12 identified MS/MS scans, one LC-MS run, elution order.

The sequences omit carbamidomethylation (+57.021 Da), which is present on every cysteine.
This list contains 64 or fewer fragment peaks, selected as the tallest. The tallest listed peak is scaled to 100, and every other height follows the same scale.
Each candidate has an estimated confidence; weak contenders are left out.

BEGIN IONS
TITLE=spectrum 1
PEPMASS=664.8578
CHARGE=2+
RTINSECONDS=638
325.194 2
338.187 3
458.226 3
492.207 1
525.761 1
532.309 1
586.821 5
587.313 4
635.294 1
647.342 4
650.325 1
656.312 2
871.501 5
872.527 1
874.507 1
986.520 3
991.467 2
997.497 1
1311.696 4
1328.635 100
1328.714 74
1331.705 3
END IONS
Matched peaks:
ion	m/z
b5+	458.226
y5+	532.309
y11++	586.821
y8+	871.501
y9+	986.520
b10+	997.497
prec+	1328.714
Proposed peptide: GVSVDPNKAEGKK - fairly confident
Elemental formula: C56H97N17O20
Intensity explained: 42%

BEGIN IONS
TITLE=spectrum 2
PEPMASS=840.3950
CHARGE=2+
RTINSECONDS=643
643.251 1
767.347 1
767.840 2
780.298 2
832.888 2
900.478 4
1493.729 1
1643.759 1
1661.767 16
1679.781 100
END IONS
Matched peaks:
ion	m/z
b7+	643.251
b15++	767.347
b8+	780.298
y8+	900.478
y14+	1493.729
prec+	1679.781
Proposed peptide: EGPNGGMHPNKADEVK - fairly confident
Elemental formula: C69H110N22O25S
Intensity explained: 84%

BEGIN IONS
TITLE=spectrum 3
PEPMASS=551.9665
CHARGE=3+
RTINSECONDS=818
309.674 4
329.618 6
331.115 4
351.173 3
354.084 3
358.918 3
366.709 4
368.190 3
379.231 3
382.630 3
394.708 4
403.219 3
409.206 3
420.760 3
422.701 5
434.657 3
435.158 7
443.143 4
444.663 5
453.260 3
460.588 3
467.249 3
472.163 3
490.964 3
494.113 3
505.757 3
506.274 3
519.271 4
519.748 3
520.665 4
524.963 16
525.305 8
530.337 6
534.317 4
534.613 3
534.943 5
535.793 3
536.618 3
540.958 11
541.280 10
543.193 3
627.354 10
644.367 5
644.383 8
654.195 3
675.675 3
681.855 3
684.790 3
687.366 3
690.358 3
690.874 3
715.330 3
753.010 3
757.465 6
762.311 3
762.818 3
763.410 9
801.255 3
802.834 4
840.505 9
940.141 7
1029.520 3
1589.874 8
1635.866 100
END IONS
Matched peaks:
ion	m/z
b5-H2O++	309.674
b3-H2O+	368.190
y6++	379.231
b8++	505.757
y4+	530.337
y5-NH3+	627.354
y5+	644.383
y11-H2O++	690.358
y6+	757.465
y12++	763.410
y7-CH4SO+	840.505
Proposed peptide: QKEHLNM[Oxidation]LNNLKR - fairly confident
Elemental formula: C69H120N24O21S
Intensity explained: 17%

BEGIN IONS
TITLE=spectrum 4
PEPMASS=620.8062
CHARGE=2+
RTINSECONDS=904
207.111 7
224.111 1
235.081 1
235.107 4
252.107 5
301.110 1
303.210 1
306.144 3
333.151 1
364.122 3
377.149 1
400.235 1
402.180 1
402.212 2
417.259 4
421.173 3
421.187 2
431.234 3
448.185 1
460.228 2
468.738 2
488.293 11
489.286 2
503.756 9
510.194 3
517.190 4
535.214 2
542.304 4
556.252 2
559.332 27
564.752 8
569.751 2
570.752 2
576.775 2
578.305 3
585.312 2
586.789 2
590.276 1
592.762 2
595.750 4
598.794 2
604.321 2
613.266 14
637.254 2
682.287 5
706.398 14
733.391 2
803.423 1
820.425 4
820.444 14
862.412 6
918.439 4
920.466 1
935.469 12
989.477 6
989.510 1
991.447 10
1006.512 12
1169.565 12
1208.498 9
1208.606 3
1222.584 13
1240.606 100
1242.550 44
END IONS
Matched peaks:
ion	m/z
a2+	207.111
b2+	235.107
y2+	303.210
b3+	306.144
y3-NH3+	400.235
y7-NH3++	402.212
y3+	417.259
b4+	421.173
int. ADNF	448.185
y4+	488.293
y9++	503.756
b5+	535.214
y5-NH3+	542.304
y5+	559.332
y10-NH3++	576.775
b6+	682.287
y6+	706.398
y7-NH3+	803.423
y7+	820.444
y8-NH3+	918.439
y8+	935.469
y9-NH3+	989.477
y9+	1006.512
y10+	1169.565
prec+	1240.606
Proposed peptide: AYADNFAANRK - confident
Elemental formula: C54H81N17O17
Intensity explained: 60%
Another precursor seems to contribute: NHEEEMNALR (2+), giving b2+ 252.107, b4+ 510.194, y5+ 604.321, y7+ 862.412, y8+ 991.447

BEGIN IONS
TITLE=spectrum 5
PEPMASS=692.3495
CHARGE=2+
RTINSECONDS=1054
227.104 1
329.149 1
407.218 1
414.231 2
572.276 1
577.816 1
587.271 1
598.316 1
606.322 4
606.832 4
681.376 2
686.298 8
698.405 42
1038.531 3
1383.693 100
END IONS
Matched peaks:
ion	m/z
b4+	329.149
y7++	407.218
y10++	577.816
y11++	606.322
y6-NH3+	681.376
b7+	686.298
y6+	698.405
y9-NH3+	1038.531
prec+	1383.693
Proposed peptide: GDGVIEDPGVNRR - fairly confident
Elemental formula: C56H94N20O21
Intensity explained: 94%

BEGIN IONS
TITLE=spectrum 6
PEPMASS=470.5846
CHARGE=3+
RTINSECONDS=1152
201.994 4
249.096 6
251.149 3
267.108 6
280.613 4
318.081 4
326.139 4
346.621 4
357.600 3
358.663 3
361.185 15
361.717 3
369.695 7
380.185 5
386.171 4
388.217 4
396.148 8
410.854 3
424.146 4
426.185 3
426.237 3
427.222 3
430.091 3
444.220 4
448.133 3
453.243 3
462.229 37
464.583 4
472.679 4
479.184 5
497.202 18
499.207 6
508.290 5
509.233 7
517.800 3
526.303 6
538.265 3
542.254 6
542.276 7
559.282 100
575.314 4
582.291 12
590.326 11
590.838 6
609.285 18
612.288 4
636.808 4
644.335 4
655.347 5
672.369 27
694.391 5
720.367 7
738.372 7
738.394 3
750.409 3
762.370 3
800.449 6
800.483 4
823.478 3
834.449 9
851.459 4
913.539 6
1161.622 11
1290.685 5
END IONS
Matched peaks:
ion	m/z
int. EH-H2O	249.096
int. HL	251.149
int. EH	267.108
y3+	361.185
b6++	369.695
int. EEH	396.148
b7++	426.237
y4-H2O+	444.220
y4+	462.229
prec-H2O+++	464.583
b4-H2O+	479.184
b4+	497.202
int. EHLK	508.290
int. EEHL	509.233
y5-NH3+	542.254
y5+	559.282
y10++	590.326
y6-NH3+	655.347
y6+	672.369
b6-H2O+	720.367
b6+	738.372
y7+	800.449
b7-NH3+	834.449
b7+	851.459
y8+	913.539
y10-H2O+	1161.622
y11-H2O+	1290.685
Proposed peptide: TEEHLKLPTGER - confident
Elemental formula: C60H100N18O21
Intensity explained: 66%

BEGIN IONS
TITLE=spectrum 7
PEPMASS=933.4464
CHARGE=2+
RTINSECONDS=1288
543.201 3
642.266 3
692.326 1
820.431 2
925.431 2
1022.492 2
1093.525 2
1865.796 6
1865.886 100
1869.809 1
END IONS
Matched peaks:
ion	m/z
b5-H2O+	543.201
b6-H2O+	642.266
y6+	692.326
y7+	820.431
y9+	1022.492
y10+	1093.525
prec+	1865.886
Proposed peptide: DENTTVIASDKPAAYDR - fairly confident
Elemental formula: C78H124N22O31
Intensity explained: 93%

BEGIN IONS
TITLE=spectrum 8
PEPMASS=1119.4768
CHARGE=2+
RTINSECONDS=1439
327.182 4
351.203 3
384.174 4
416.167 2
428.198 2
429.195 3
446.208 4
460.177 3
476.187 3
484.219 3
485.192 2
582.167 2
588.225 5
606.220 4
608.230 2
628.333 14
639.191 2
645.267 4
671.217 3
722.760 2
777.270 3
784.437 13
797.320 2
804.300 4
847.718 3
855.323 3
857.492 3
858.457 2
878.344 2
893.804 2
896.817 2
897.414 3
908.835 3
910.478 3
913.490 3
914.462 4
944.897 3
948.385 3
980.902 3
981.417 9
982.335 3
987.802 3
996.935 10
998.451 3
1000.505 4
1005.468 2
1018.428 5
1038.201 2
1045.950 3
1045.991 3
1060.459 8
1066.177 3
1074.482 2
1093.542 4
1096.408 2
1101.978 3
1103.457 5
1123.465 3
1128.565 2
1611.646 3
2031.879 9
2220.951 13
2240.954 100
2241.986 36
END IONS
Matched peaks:
ion	m/z
int. PGPV	351.203
b5-H2O+	428.198
b5+	446.208
b6-H2O+	588.225
y7+	628.333
y8+	784.437
b15-NH3++	797.320
b8-H2O+	804.300
y9+	913.490
b19++	980.902
b9+	982.335
y19++	996.935
y10+	1000.505
y11+	1128.565
b20+	2031.879
Proposed peptide: GGMTVCDTCGAQSERPGPVAST - fairly confident
Elemental formula: C87H144N28O35S3
Intensity explained: 22%

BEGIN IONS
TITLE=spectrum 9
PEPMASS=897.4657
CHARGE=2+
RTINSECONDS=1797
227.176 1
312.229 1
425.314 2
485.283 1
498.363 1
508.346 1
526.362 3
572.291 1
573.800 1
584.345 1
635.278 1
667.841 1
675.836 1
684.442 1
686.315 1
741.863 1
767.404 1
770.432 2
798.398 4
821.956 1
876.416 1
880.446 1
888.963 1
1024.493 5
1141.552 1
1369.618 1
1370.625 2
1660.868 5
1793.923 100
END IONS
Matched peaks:
ion	m/z
b3+	312.229
b4+	425.314
int. ERAK	485.283
a5+	498.363
b5-H2O+	508.346
b5+	526.362
y13++	741.863
b7+	770.432
y14++	798.398
b15-H2O++	821.956
y7+	880.446
prec-NH3++	888.963
y9+	1024.493
y12+	1369.618
y12+ iso1	1370.625
b15+	1660.868
prec+	1793.923
Proposed peptide: VVILTEDGSYVERAKD - fairly confident
Elemental formula: C78H128N20O28
Intensity explained: 90%

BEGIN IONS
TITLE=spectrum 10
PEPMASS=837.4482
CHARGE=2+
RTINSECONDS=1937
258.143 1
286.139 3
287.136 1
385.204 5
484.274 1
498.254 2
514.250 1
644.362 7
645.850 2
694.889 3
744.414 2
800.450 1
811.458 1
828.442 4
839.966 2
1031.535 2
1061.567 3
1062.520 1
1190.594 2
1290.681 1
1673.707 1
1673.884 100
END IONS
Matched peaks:
ion	m/z
a3+	258.143
b3+	286.139
b4+	385.204
b5+	484.274
int. PGTLE	498.254
y6+	644.362
y12++	694.889
y13++	744.414
y7+	800.450
prec-H2O++	828.442
y9+	1061.567
y10+	1190.594
prec+	1673.884
Proposed peptide: ADVVVENFRPGTLEK - confident
Elemental formula: C74H120N20O24
Intensity explained: 91%

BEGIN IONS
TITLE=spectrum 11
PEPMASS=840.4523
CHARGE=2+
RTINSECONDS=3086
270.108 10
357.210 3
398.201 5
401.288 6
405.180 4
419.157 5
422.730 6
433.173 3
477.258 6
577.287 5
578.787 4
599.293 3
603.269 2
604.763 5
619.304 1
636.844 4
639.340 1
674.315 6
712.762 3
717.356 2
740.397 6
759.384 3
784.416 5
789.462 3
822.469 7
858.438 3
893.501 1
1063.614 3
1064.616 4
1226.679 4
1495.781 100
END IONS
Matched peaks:
ion	m/z
int. PGD	270.108
int. AALT	357.210
int. PGDY	433.173
b7+	674.315
y8+	822.469
b9+	858.438
y11+	1063.614
y11+ iso1	1064.616
y12+	1226.679
y15+	1495.781
Proposed peptide: IAPGDYGLAALTATAFK - fairly confident
Elemental formula: C78H122N18O23
Intensity explained: 64%

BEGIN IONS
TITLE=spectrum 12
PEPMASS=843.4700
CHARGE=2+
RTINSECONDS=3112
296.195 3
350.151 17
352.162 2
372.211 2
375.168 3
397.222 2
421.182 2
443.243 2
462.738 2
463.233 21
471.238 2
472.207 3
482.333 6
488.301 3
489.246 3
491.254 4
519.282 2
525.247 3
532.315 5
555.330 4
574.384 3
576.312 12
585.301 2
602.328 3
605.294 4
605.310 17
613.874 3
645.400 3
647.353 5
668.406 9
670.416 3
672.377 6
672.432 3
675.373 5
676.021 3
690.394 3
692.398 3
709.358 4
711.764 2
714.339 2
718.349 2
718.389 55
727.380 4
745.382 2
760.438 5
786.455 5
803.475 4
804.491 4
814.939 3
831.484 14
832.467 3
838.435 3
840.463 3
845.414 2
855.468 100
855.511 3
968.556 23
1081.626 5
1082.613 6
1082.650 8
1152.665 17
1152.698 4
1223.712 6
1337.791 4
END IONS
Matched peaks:
ion	m/z
b2+	350.151
b3+	463.233
b5+	605.310
a6+	690.394
b6+	718.389
b7+	831.484
y8-NH3+	838.435
y8+	855.468
y9+	968.556
y10+	1081.626
y11+	1152.665
y12+	1223.712
Proposed peptide: YWLAALIPGQNQAIK - fairly confident
Elemental formula: C80H124N20O20
Intensity explained: 59%

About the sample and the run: Species: Caulobacter vibrioides NA1000. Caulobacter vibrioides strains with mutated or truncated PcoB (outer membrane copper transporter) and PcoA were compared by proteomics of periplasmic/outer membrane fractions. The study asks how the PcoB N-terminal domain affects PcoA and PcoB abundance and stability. Sample conditions: strain: NA1000; medium: PYE. The proteins were cleaved with trypsin. The mass spectrometer used for acquisition was timsTOF Pro.